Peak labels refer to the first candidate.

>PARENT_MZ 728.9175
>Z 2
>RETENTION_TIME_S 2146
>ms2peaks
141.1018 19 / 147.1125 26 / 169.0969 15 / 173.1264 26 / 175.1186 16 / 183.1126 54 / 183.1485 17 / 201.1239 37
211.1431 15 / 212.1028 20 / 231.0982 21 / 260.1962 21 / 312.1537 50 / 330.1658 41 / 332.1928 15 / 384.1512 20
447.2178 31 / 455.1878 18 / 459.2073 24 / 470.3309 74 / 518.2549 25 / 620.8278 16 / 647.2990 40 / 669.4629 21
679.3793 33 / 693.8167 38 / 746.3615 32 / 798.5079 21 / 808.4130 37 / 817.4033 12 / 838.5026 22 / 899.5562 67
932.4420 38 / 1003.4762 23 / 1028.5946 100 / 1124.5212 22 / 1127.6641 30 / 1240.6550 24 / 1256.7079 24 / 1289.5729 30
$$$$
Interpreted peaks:
ion	m/z
y1	147.1125
a2	173.1264
b2-18	183.1126
internal PL-28	183.1485
b2	201.1239
internal PL	211.1431
internal TE	231.0982
y2	260.1962
b3-18	312.1537
b3	330.1658
internal TEVE	459.2073
y4	470.3309
y6	669.4629
y12(2+)	679.3793
y7	798.5079
y8	899.5562
y9	1028.5946
y10	1127.6641
y11	1256.7079
ID: VTEVETEAKPLLK [confident, 99%]
Molecular formula: C65H113N15O22
Calculated monoisotopic mass: 1455.8185 Da
Intensity explained: 58%
Order not shown by the fragments: A8-K9, P10-L11

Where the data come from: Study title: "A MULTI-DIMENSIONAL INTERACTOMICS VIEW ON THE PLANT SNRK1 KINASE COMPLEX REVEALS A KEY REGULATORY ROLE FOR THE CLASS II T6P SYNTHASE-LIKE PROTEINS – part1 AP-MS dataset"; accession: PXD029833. The material is from Arabidopsis thaliana. The proteins were cleaved with trypsin.